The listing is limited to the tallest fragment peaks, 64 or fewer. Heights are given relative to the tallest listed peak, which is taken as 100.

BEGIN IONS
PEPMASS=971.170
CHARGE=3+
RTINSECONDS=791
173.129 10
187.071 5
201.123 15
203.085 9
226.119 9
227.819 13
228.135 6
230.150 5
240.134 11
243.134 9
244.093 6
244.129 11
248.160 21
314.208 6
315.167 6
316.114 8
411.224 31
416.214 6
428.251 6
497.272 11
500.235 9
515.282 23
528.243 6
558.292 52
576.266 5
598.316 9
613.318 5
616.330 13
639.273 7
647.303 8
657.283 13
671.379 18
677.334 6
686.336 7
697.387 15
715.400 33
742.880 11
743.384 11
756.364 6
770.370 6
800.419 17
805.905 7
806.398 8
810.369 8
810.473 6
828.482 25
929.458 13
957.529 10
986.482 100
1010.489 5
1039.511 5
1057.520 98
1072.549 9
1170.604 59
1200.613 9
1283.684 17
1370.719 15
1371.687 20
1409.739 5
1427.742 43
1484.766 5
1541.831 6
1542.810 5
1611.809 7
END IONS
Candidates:
1) DKATVTVIEDQGNLGSLLAGEEIFYTK (0.99)
Mods: none; Formula: C129H207N31O45; Backbone bonds with an ion: 23 of 26; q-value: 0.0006; Protein: Major outer membrane protein (cmp, J9PEC4); Protein positions: 297-323; Residues the ladder does not order: D1-K2, G12-N13, T26-K27
Matched peaks: 173.129 (int(TV-28)), 187.071 (int(GE)), 201.123 (int(TV)), 226.119 (b2-18), 228.135 (int(NL)), 230.150 (y2-18), 243.134 (int(IE)), 244.093 (int(DQ)), 244.129 (b2), 248.160 (y2), 314.208 (int(TVI)), 315.167 (b3), 316.114 (int(GEE)), 411.224 (y3), 416.214 (b4), 497.272 (b5-18), 515.282 (b5), 558.292 (y4), 598.316 (b6-18), 616.330 (b6), 671.379 (y5), 677.334 (b13-18^2+), 686.336 (b13^2+), 697.387 (b7-18), 715.400 (b7), 742.880 (b14^2+), 743.384 (b14^2+ M+1), 800.419 (y6), 805.905 (b16-18^2+), 806.398 (b16-17^2+), 810.473 (b8-18), 828.482 (b8), 929.458 (y7), 957.529 (b9), 986.482 (y8), 1039.511 (y9-18), 1057.520 (y9), 1072.549 (b10), 1170.604 (y10), 1200.613 (b11), 1283.684 (y11), 1370.719 (y12), 1371.687 (b13), 1409.739 (y13-18), 1427.742 (y13), 1484.766 (b14)

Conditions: Enzymatic digestion was performed using trypsin. Instrument = Orbitrap Exploris 240.